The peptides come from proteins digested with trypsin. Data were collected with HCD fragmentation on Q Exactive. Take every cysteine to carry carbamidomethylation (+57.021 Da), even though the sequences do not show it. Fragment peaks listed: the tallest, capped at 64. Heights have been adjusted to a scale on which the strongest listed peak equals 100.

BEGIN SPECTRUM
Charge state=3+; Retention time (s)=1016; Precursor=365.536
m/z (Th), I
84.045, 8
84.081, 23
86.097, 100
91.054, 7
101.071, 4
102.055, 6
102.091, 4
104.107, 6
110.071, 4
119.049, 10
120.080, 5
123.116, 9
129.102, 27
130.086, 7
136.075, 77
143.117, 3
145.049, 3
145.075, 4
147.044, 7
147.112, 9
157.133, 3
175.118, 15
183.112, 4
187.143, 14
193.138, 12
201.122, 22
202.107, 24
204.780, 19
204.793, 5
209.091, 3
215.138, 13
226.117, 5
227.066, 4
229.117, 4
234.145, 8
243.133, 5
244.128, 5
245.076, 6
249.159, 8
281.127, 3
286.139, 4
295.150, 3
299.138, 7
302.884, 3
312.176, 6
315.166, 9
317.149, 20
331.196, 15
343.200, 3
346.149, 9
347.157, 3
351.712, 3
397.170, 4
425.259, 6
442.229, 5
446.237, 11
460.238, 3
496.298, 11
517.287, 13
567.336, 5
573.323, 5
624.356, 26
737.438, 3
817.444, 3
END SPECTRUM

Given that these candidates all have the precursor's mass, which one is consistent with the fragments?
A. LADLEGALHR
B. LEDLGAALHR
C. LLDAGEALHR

B (LEDLGAALHR).

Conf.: confident
Labelled peaks: 84.045: imm. E-18, 86.097: imm. L/I, 102.055: imm. E, 110.071: imm. H, 175.118: y1, 215.138: a2, 243.133: b2, 286.139: DLG internal, 295.150: y2-17, 312.176: y2, 425.259: y3, 496.298: y4, 567.336: y5, 624.356: y6, 737.438: y7